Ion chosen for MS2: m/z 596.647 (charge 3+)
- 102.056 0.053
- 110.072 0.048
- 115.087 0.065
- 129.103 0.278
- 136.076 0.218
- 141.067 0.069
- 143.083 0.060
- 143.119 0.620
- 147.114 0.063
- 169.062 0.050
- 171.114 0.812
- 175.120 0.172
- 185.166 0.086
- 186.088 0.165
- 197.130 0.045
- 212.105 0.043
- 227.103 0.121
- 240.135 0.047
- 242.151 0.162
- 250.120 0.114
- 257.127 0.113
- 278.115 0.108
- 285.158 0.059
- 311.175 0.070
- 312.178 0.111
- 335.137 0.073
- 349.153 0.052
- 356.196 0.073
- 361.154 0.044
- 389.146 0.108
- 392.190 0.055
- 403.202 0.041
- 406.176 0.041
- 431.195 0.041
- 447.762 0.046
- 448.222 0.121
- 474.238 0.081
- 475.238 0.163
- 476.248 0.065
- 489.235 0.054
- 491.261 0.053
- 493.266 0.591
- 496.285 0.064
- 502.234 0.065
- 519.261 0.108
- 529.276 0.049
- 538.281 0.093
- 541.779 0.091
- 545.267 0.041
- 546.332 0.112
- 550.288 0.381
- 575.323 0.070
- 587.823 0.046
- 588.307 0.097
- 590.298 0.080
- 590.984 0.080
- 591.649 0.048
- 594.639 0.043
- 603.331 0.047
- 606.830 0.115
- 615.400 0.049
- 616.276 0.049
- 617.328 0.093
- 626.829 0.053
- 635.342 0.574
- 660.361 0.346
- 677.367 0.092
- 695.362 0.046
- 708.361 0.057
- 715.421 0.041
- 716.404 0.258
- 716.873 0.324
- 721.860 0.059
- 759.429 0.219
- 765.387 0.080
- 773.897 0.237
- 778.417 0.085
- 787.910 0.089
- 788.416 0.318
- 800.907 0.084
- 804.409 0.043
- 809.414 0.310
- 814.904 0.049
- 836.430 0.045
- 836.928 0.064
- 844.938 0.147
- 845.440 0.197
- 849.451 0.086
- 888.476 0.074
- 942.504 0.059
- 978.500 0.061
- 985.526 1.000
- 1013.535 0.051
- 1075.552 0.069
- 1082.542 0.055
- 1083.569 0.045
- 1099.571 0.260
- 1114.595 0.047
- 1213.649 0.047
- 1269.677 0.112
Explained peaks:
m/z 985.526: y8
m/z 171.114: b2
m/z 143.119: a2
m/z 493.266: y8^2
m/z 635.342: y11^2
m/z 550.288: y9^2
m/z 660.361: y5
m/z 716.873: y12^2
m/z 809.414: y14^2
m/z 1099.571: y9
m/z 773.897: y13^2
m/z 759.429: y6
m/z 136.076: immonium Y
m/z 845.440: y15^2+i
m/z 175.120: y1
m/z 186.088: AN internal
m/z 242.151: b3
m/z 844.938: y15^2
m/z 448.222: NYGL internal
m/z 227.103: PE internal
m/z 606.830: y10^2
m/z 250.120: NY-CO internal
m/z 257.127: AAN internal
m/z 1269.677: y11
m/z 312.178: y2
m/z 519.261: b5
m/z 278.115: NY internal
m/z 541.779: y9-NH3^2
m/z 800.907: y14-NH3^2
m/z 765.387: y13-NH3^2
m/z 888.476: y7
m/z 356.196: b4
m/z 335.137: NYG internal
m/z 115.087: AA-CO internal
m/z 502.234: b5-NH3
m/z 143.083: AA internal
m/z 285.158: GLN internal
m/z 708.361: y12-NH3^2
m/z 1082.542: y9-NH3
m/z 491.261: a5
m/z 102.056: immonium E
m/z 626.829: y11-NH3^2
m/z 349.153: ANY internal
m/z 110.072: immonium H
m/z 212.105: NP internal
m/z 406.176: ANYG internal
Candidate sequences:
* VAANYGLNPEVGKYHR: secure, 99%
Modified residues: none
Chemical formula: C80H122N24O23
Backbone bonds with an ion: 13 of 15
Species: Acididesulfobacillus acetoxydans
Measured neutral mass: 1786.919 Da
Order taken from the database: G12-Y14

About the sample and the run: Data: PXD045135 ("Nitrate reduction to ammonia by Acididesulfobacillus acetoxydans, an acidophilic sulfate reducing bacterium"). The analysed material came from Acididesulfobacillus acetoxydans. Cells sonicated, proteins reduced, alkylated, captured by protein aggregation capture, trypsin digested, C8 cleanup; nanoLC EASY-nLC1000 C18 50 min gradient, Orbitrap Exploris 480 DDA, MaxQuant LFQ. Recorded for this sample: strain: DSM 29876; material: cells; medium: anoxic basal medium with glycerol and yeast extract; time: mid-exponential phase; treatment: nitrate as electron acceptor (20 mM nitrate). Enzymatic digestion was performed using trypsin. Measured on Orbitrap Exploris 480 (HCD).